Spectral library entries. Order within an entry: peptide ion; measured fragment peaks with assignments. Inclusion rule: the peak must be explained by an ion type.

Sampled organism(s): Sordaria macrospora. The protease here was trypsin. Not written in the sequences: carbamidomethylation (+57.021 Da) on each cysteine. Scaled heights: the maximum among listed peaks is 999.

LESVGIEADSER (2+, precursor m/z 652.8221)
(102.054) 67 "E immonium"
(143.118) 21 "int GI-CO"
(159.113) 101 "int SV-CO"
(171.114) 16 "int GI"
(175.119) 52 "y1"
(187.108) 53 "int SV"
(215.139) 317 "a2"
(243.134) 434 "b2"
(312.155) 209 "b3-H2O"
(330.166) 180 "b3"
(373.177) 15 "y3-H2O"
(391.192) 168 "y3"
(411.223) 38 "b4-H2O"
(506.218) 39 "y4"
(577.259) 170 "y5"
(706.304) 415 "y6"
(819.395) 131 "y7"
(859.379) 20 "y8-NH3"
(876.405) 999 "y8"
(975.473) 190 "y9"
(1044.483) 17 "y10-H2O"
(1062.512) 554 "y10"
(1191.562) 28 "y11"
Reliability: 0.99

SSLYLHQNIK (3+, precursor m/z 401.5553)
(84.044) 105 "Q-NH3 immonium"
(84.081) 230 "K-NH3 immonium"
(86.097) 762 "L/I immonium"
(101.071) 31 "Q immonium"
(110.072) 168 "H immonium"
(129.102) 330 "y1-H2O"
(130.086) 181 "y1-NH3"
(136.076) 695 "Y immonium"
(147.076) 438 "a2"
(147.113) 216 "y1"
(173.129) 374 "int SL-CO"
(175.071) 192 "b2"
(183.113) 42 "int SL-H2O"
(201.123) 90 "int SL"
(249.159) 438 "int LY-CO"
(251.151) 65 "int LH"
(260.197) 17 "y2"
(266.125) 60 "int HQ"
(270.145) 75 "b3-H2O"
(277.155) 172 "int LY"
(356.191) 33 "int QNI"
(364.183) 36 "int SLY"
(374.239) 85 "y3"
(376.724) 152 "y6++"
(379.208) 52 "int LHQ"
(380.166) 62 "int HQN"
(414.212) 57 "int YLH"
(484.286) 92 "y4-H2O"
(485.272) 97 "y4-NH3"
(493.253) 145 "int LHQN"
(502.299) 157 "y4"
(558.310) 29 "y9++"
(639.359) 999 "y5"
(752.444) 339 "y6"
(915.501) 474 "y7"
(1028.585) 128 "y8"
Reliability: 0.99

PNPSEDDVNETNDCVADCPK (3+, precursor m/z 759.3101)
(184.108) 84 "a2"
(212.103) 429 "b2"
(216.098) 88 "int TN"
(226.081) 80 "int NE-H2O"
(226.155) 61 "y2-H2O"
(244.093) 123 "int NE"
(244.165) 353 "y2"
(276.065) 42 "int DC"
(292.128) 43 "b3-NH3"
(296.124) 45 "int PSE-H2O"
(314.134) 50 "int PSE"
(331.122) 67 "int TND"
(379.160) 54 "b4-NH3"
(404.196) 432 "y3"
(429.161) 162 "int PSED"
(507.218) 50 "b5-H2O"
(519.223) 278 "y4"
(525.230) 93 "b5"
(544.186) 251 "int PSEDD"
(590.259) 999 "y5"
(640.255) 167 "b6"
(643.255) 86 "int PSEDDV"
(689.329) 422 "y6"
(737.276) 78 "b7-H2O"
(755.284) 644 "b7"
(849.358) 352 "y7"
(854.350) 274 "b8"
(951.368) 86 "b9-NH3"
(964.387) 451 "y8"
(968.397) 188 "b9"
(1078.429) 482 "y9"
(1097.439) 149 "b10"
(1162.452) 105 "y10-NH3"
(1179.477) 331 "y10"
(1291.485) 65 "y11-NH3"
Reliability: 0.99

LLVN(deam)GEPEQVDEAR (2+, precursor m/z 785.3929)
(173.054) 11 "int N(deam)G"
(175.119) 32 "y1"
(199.181) 353 "a2"
(227.102) 16 "int EP"
(227.175) 558 "b2"
(246.155) 67 "y2"
(302.098) 125 "int N(deam)GE"
(326.243) 35 "b3"
(355.161) 48 "int PEQ"
(375.199) 81 "y3"
(401.167) 100 "int VN(deam)GE"
(415.181) 36 "int VDEA"
(472.227) 144 "y8++"
(490.225) 86 "y4"
(589.294) 72 "y5"
(622.774) 11 "y11++"
(672.308) 122 "y12++"
(717.351) 99 "y6"
(846.392) 42 "y7"
(925.429) 19 "y8-H2O"
(943.447) 999 "y8"
(1072.491) 112 "y9"
(1129.517) 210 "y10"
(1226.538) 44 "y11-H2O"
(1244.538) 691 "y11"
(1343.605) 252 "y12"
Reliability: 0.99